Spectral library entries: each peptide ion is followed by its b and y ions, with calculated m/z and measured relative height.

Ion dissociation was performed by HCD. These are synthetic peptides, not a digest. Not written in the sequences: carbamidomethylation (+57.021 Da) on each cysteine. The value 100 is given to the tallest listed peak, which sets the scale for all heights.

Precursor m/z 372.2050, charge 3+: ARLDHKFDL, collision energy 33
132.102(27%) (y1)
228.146(20%) (b2)
247.129(3%) (y2)
297.161(9%) (b5^2)
341.230(6%) (b3)
361.209(36%) (b6^2)
434.743(12%) (b7^2)
456.257(100%) (b4)
492.257(6%) (b8^2)
522.285(4%) (y8^2)
522.292(4%) (y4)
593.315(40%) (b5)
721.410(5%) (b6)

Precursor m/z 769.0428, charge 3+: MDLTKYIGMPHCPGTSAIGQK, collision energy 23
147.113(14%) (y1)
461.206(9%) (b4)
509.753(26%) (y10^2)
626.809(60%) (y12^2)
644.315(32%) (b11^2)
720.840(32%) (y14^2)
724.330(100%) (b12^2)
752.365(15%) (b6)
777.382(35%) (y15^2)
858.468(81%) (y9)
858.913(47%) (y16^2)
922.961(15%) (y17^2)
973.485(12%) (y18^2)
1018.499(36%) (y10)
1053.511(28%) (b9)

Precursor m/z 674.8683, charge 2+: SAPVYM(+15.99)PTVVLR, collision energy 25
159.076(1%) (b2)
175.119(1%) (y1)
256.129(3%) (b3)
288.203(1%) (y2)
342.724(1%) (y6^2)
355.198(3%) (b4)
387.271(1%) (y3)
416.241(1%) (y7^2)
486.340(1%) (y4)
497.773(3%) (y8^2)
518.261(1%) (b5)
547.307(1%) (y9^2)
587.388(1%) (y5)
595.834(100%) (y10^2)
631.352(2%) (y11^2)
665.296(2%) (b6)
684.440(15%) (y6)
831.476(6%) (y7)
962.465(1%) (b9)
994.539(10%) (y8)
1093.607(2%) (y9)
1190.660(2%) (y10)

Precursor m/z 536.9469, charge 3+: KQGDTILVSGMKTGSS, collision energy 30
106.050(20%) (y1)
193.082(4%) (y2)
257.161(2%) (b2)
322.174(3%) (b6^2)
377.674(8%) (y8^2)
378.716(12%) (b7^2)
427.208(4%) (y9^2)
428.250(3%) (b8^2)
429.209(4%) (b4)
471.766(7%) (b9^2)
479.246(20%) (y5)
500.277(2%) (b10^2)
530.257(20%) (b5)
610.286(18%) (y6)
643.341(100%) (b6)
667.308(50%) (y7)
754.340(98%) (y8)
756.425(96%) (b7)
853.408(28%) (y9)
855.493(15%) (b8)
966.492(4%) (y10)

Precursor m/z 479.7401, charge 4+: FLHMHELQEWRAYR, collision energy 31
175.119(16%) (y1)
261.160(7%) (b2)
333.663(6%) (b5^2)
338.182(4%) (y2)
376.204(48%) (y5^2)
409.219(7%) (y3)
440.725(10%) (y6^2)
454.726(2%) (b7^2)
463.234(18%) (y10^3)
504.754(35%) (y7^2)
506.914(12%) (y11^3)
529.259(2%) (b4)
552.600(87%) (y12^3)
561.296(47%) (y8^2)
590.295(23%) (y13^3)
625.817(53%) (y9^2)
666.318(5%) (b5)
694.347(100%) (y10^2)
759.867(74%) (y11^2)
795.361(1%) (b6)

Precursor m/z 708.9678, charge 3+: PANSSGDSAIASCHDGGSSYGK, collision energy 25
147.113(5%) (y1)
169.097(55%) (b2)
204.134(12%) (y2)
283.140(35%) (b3)
367.198(5%) (y3)
370.172(16%) (b4)
454.199(8%) (y9^2)
457.204(8%) (b5)
534.214(4%) (y10^2)
577.730(13%) (y11^2)
613.249(16%) (y12^2)
629.253(9%) (b7)
655.305(15%) (y7)
669.791(13%) (y13^2)
678.286(8%) (b14^2)
716.285(2%) (b8)
735.799(12%) (b15^2)
748.825(19%) (y15^2)
770.332(14%) (y8)
787.322(13%) (b9)
806.339(8%) (y16^2)
834.850(47%) (y17^2)
836.337(5%) (b18^2)
878.366(48%) (y18^2)
879.853(5%) (b19^2)
900.406(7%) (b10)
907.390(12%) (y9)
921.882(42%) (y19^2)
961.385(7%) (b20^2)
978.903(100%) (y20^2)
989.895(3%) (b21^2)
1014.422(40%) (y21^2)
1154.453(15%) (y11)
1225.490(15%) (y12)
1338.574(4%) (y13)
1496.643(2%) (y15)

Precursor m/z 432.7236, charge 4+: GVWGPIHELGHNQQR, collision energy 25
157.097(26%) (b2)
175.119(8%) (y1)
273.143(2%) (y4^2)
303.178(5%) (y2)
341.673(8%) (y5^2)
343.176(3%) (b3)
370.183(7%) (y6^2)
373.520(7%) (y9^3)
411.215(5%) (y10^3)
426.725(8%) (y7^2)
431.236(5%) (y3)
433.219(45%) (b12^3)
443.565(54%) (y11^3)
462.573(100%) (y12^3)
491.247(10%) (y8^2)
518.592(3%) (b14^3)
524.599(77%) (y13^3)
545.279(19%) (y4)
559.776(32%) (y9^2)
592.304(4%) (b11^2)
616.318(9%) (y10^2)
664.845(28%) (y11^2)
693.355(47%) (y12^2)
739.359(6%) (y6)
852.443(3%) (y7)
981.486(2%) (y8)